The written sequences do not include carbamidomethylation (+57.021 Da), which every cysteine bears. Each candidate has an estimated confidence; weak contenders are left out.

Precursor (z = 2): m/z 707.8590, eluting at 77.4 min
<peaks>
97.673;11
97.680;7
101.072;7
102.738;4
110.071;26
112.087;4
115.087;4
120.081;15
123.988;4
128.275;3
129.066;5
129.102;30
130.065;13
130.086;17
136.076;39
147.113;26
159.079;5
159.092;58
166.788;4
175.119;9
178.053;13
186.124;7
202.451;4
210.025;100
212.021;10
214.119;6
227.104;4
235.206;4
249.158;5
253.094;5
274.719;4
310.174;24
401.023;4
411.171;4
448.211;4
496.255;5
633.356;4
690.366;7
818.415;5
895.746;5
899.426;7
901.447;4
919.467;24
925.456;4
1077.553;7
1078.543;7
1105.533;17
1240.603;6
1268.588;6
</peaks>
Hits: {"RYLAGEQTWYK": 0.99}
PTMs: none | Explained intensity: 49% | Bonds covered: 5 of 10 | Protein match: Uncharacterized protein (LtaPh_1513400, A0A640KIL4) | Position in protein: 188-198 | Protein's organism: Leishmania tarentolae | Residues the ladder does not order: R1-E6
Annotated peaks:
101.072	imm. Q
112.087	imm. R-NH3
129.066	int(AG)
129.102	y1-H2O
130.086	y1-NH3
136.076	imm. Y
147.113	y1
159.092	imm. W
310.174	y2
496.255	y3
690.366	b6
818.415	b7
901.447	b8-H2O
919.467	b8
1077.553	y9-H2O
1105.533	b9
1240.603	y10-H2O
1268.588	b10

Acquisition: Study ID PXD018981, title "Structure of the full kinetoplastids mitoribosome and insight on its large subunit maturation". Species listed for the study: Leishmania tarentolae and Trypanosoma cruzi cruzi. The proteins had been digested by trypsin. Spectra from Q Exactive, fragmentation method HCD.